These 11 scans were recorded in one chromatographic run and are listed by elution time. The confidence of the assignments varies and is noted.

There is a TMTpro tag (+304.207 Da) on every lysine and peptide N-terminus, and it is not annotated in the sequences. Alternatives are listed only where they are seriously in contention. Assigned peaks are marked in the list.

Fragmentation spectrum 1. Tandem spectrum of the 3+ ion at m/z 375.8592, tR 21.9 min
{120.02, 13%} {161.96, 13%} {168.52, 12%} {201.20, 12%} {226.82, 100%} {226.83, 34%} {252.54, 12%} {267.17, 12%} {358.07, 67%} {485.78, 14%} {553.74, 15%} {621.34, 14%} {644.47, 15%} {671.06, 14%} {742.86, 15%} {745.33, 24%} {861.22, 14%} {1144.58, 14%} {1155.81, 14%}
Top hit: not identified

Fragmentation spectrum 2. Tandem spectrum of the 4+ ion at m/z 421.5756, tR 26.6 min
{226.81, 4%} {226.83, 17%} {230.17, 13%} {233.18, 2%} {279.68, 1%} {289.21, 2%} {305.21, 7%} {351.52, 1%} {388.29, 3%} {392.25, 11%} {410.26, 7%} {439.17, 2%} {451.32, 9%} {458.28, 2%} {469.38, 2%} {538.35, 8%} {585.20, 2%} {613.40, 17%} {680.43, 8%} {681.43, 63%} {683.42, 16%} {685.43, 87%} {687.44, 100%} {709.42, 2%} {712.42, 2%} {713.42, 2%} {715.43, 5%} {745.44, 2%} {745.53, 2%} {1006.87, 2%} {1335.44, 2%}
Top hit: no peptide assigned

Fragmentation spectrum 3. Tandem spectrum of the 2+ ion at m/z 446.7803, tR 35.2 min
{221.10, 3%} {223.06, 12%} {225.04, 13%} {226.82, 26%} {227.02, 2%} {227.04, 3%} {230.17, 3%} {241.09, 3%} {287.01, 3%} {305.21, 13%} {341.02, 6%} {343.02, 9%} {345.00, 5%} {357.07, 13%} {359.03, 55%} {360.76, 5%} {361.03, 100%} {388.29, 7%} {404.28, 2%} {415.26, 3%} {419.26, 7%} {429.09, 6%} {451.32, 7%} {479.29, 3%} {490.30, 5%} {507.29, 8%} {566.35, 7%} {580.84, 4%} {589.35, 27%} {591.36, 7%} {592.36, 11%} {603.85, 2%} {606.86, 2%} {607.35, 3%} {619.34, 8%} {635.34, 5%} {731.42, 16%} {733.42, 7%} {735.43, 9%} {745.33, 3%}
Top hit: unknown

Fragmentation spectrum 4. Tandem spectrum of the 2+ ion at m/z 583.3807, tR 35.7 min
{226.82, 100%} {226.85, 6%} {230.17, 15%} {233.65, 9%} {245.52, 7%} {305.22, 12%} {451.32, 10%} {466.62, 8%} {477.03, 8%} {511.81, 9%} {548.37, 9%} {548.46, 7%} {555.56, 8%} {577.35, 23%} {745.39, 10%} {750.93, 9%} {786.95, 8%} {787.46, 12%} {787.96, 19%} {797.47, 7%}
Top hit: unknown

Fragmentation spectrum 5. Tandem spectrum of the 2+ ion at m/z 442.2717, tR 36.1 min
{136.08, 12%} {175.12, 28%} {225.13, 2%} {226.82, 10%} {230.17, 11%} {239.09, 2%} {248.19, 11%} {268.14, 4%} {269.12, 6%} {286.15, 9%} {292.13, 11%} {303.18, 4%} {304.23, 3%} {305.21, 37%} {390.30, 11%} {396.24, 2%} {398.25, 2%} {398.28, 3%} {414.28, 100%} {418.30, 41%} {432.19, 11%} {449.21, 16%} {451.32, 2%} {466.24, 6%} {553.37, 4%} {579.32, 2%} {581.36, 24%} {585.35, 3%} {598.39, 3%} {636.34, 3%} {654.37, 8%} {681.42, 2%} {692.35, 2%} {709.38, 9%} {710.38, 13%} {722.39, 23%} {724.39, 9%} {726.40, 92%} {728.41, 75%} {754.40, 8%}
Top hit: no reliable match

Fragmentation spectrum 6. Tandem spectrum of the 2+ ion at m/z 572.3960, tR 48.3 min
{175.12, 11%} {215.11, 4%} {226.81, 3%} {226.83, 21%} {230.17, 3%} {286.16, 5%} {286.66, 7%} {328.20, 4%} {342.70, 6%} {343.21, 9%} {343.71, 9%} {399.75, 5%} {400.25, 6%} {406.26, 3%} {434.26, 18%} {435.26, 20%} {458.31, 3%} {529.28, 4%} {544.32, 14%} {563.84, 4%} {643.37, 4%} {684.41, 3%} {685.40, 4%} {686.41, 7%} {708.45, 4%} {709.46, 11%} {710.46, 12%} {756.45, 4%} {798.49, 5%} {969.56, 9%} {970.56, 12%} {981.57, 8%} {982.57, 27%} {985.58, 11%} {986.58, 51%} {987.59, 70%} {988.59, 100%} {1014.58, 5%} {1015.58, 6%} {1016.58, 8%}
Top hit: unassigned

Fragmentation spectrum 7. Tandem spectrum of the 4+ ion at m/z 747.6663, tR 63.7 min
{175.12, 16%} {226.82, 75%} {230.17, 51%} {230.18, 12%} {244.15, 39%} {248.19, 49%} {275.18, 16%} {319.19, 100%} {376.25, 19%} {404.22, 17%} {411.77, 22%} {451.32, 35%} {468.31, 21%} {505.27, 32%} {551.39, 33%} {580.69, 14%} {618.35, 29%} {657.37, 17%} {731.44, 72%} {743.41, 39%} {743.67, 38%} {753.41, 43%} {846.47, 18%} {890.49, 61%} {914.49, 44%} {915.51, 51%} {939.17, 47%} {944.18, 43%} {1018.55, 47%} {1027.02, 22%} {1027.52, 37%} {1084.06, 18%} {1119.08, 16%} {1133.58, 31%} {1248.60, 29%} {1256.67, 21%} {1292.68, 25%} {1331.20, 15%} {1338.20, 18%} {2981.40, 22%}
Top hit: no reliable match

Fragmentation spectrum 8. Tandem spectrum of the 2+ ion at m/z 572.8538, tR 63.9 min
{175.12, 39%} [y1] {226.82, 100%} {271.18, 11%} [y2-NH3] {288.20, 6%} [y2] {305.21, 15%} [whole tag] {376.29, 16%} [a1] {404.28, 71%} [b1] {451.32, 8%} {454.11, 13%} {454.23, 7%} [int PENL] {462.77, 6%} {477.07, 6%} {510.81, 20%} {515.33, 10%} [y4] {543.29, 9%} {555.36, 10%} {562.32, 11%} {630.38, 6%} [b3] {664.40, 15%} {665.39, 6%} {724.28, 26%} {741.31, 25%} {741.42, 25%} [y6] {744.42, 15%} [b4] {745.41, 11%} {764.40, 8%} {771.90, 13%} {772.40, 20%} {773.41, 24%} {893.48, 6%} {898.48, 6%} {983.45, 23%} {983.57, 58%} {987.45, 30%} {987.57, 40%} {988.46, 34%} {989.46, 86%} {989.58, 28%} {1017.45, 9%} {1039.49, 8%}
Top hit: VPENLLR - 65%

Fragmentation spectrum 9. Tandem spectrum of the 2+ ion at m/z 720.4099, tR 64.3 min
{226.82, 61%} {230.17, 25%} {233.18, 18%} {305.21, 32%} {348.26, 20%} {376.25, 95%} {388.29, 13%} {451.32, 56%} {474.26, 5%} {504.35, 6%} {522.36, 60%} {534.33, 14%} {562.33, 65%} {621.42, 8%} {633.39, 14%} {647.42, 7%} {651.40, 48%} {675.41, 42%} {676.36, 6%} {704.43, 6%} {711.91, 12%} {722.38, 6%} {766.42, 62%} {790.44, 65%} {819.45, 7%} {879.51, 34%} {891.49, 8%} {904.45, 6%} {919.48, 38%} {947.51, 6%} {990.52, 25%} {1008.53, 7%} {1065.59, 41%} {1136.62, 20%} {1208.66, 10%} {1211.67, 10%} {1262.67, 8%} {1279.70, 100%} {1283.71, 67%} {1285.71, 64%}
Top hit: unassigned

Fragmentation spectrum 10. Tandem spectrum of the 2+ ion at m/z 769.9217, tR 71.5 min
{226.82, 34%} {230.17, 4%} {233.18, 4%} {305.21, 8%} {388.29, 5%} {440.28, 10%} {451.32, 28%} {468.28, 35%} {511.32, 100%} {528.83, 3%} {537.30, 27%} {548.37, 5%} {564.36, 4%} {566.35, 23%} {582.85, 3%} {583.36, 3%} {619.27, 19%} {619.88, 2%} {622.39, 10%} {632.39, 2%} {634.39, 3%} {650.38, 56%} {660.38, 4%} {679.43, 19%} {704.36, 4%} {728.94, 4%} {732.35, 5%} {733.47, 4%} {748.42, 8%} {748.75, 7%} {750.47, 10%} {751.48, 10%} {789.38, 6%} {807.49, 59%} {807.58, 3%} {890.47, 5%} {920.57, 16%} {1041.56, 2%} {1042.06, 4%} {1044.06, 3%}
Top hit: not identified

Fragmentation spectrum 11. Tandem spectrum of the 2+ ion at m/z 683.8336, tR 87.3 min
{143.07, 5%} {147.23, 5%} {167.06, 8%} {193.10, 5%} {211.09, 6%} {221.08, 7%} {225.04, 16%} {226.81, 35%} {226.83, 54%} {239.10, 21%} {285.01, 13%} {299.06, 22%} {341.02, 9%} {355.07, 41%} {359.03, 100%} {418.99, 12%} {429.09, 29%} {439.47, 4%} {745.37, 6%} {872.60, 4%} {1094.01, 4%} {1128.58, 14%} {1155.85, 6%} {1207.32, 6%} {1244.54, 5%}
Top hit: not identified

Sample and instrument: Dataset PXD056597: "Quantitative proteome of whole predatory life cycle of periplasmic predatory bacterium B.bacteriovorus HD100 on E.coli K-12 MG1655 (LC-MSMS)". Derived from Bdellovibrio bacteriovorus HD100. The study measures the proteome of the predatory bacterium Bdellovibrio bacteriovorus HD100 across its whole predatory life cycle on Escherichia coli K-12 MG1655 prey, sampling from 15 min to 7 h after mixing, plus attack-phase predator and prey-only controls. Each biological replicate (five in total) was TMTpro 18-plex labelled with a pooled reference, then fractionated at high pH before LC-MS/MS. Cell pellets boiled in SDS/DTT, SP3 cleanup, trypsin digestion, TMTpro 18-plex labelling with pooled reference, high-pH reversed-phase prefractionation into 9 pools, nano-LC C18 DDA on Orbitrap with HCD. Digestion enzyme: trypsin. Acquisition instrument: Orbitrap Fusion Lumos.